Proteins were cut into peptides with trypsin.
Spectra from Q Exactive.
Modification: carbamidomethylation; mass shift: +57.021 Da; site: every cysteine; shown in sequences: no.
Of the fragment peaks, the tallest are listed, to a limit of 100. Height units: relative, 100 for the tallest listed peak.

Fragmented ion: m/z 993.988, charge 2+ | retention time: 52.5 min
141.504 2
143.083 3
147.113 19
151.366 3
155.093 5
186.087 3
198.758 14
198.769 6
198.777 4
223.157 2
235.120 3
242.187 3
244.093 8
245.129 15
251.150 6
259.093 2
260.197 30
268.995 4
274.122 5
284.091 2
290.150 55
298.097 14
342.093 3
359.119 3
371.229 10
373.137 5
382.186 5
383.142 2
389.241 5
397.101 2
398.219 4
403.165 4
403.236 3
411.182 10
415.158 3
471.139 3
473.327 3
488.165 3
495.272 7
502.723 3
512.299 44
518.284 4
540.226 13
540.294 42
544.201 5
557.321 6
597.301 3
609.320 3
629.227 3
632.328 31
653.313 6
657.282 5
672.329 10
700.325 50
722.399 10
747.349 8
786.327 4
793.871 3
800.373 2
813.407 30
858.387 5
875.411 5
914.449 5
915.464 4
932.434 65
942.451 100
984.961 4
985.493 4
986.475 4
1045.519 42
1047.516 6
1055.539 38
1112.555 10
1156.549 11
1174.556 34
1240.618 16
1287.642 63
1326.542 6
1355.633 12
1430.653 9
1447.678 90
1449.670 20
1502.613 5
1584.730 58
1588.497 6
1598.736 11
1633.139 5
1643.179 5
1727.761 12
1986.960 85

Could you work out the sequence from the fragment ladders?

In neutral form, the 2+ precursor at m/z 993.988 has a mass of 1985.961 Da.

From the C-terminus, the y series, with water plus one proton (19.018) as its origin:
y1 147.113: +128.095 = K
y2 260.197: +113.084 = L/I
y3 389.241: +129.044 = E
y4 518.284: +129.043 = E
y5 632.328: +114.044 = N
y6 747.349: +115.021 = D
y7 875.411: +128.062 = Q
y8 932.434: +57.023 = G
y9 1045.519: +113.085 = L/I
y10 1174.556: +129.037 = E
y11 1287.642: +113.086 = L/I
y12 1447.678: +160.036 = C(+57.02)
y13 1584.730: +137.052 = H
Subtract the last y ion from the whole peptide (MH+): 402.24 = an unread stretch

b ions read from the N-terminal end; the starting point is a proton (1.007):
b2 143.083: +142.076 = perhaps A + A
b3 290.150: +147.067 = F
b4 403.236: +113.086 = L/I
b5 540.294: +137.058 = H
b6 700.325: +160.031 = C(+57.02)
b7 813.407: +113.082 = L/I
b8 942.451: +129.044 = E
b9 1055.539: +113.088 = L/I
b10 1112.555: +57.016 = G
b11 1240.618: +128.063 = Q
b12 1355.633: +115.015 = D
b14 1598.736: +243.103 = possibly D + K, or D + Q, or E + N, or G + W (order not shown)
b15 1727.761: +129.025 = E
From the last b ion up to MH+ less water: 241.20 = possibly K + L/I (order not shown)

Partial sequence: [142.076 Da]FLHCLELGQDNEELK. Each L may be isoleucine.

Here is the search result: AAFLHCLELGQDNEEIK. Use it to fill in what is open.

142.076 = AA (calculated 142.074)
Peptide mass: 1985.952 Da (calculated).

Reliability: confident
Matched peaks: 143.083 -> b2, 147.113 -> y1, 186.087 -> internal-GQ, 223.157 -> internal-LH-CO, 242.187 -> y2-H2O, 244.093 -> internal-QD, 251.150 -> internal-LH, 259.093 -> internal-EE, 260.197 -> y2, 274.122 -> internal-CL, 290.150 -> b3, 298.097 -> internal-HC, 359.119 -> internal-DNE, 371.229 -> y3-H2O, 373.137 -> internal-NEE, 389.241 -> y3, 398.219 -> internal-FLH, 403.165 -> internal-CLE, 403.236 -> b4, 411.182 -> internal-LHC, 415.158 -> internal-GQDN, 488.165 -> internal-DNEE, 512.299 -> a5, 518.284 -> y4, 540.226 -> internal-HCLE, 540.294 -> b5, 632.328 -> y5, 672.329 -> a6, 700.325 -> b6, 747.349 -> y6, 813.407 -> b7, 858.387 -> y7-NH3, 875.411 -> y7, 932.434 -> y8, 942.451 -> b8, 1045.519 -> y9, 1055.539 -> b9, 1112.555 -> b10, 1156.549 -> y10-H2O, 1174.556 -> y10, 1240.618 -> b11, 1287.642 -> y11, 1355.633 -> b12, 1430.653 -> y12-NH3, 1447.678 -> y12, 1584.730 -> y13, 1598.736 -> b14, 1727.761 -> b15, 1986.960 -> parent